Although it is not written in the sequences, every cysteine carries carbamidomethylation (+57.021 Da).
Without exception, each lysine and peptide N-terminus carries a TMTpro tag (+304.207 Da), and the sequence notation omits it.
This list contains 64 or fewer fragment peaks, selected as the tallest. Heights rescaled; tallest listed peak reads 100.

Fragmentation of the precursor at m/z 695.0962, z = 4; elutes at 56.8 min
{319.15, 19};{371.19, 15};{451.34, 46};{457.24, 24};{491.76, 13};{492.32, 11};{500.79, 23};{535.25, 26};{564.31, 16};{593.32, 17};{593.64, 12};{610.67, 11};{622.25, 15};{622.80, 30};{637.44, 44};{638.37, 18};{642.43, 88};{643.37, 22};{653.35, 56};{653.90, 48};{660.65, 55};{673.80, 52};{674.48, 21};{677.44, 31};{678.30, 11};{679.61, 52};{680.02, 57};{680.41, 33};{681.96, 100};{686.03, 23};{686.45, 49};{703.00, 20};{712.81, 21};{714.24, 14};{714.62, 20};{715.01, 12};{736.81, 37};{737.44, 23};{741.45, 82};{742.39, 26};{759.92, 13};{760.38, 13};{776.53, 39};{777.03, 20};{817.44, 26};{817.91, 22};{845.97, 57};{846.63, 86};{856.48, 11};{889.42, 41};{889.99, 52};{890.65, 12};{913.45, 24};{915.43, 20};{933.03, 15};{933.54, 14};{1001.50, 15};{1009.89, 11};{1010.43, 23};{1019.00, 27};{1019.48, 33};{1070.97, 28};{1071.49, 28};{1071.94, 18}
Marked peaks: 451.34 [y1+], 593.64 [y14+++], 637.44 [y2+], 638.37 [y2+ 13C], 642.43 [b3+], 643.37 [b3+ 13C], 653.35 [y9++], 680.02 [y17+++], 703.00 [y10++], 736.81 [b12++], 741.45 [b4+], 742.39 [b4+ 13C], 760.38 [y11++], 817.44 [y12++], 845.97 [y13++], 856.48 [b5+], 889.42 [y14++], 913.45 [b6+], 933.03 [y15++], 1019.48 [y17++], 1070.97 [b19++]
What it could be:
#1 SSYVN[+0.9840]GSSGDNVNSTTHGAWK, probability 0.95
Mods: deamidation on N5
Elemental formula: C106[13C]14H183N29[15N]4O42
Calculated mass: 2776.3549 Da
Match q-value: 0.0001
From protein: Ig-like domain repeat protein (KY5_3740, A0A291QB17)
Location: 636-656
Organism: Streptomyces formicae
Order not fixed by the main ion series: S1-Y3, N13-A19

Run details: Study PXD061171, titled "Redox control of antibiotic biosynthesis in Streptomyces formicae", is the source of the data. Biological source: Streptomyces formicae. The sample: material: whole-cell biomass; medium: SFM agar; time: 5 days growth. Proteolytic enzyme: trypsin. Instrument = Orbitrap Eclipse; fragmentation = CID. Fragment masses are of low resolution, good to about 0.5 m/z.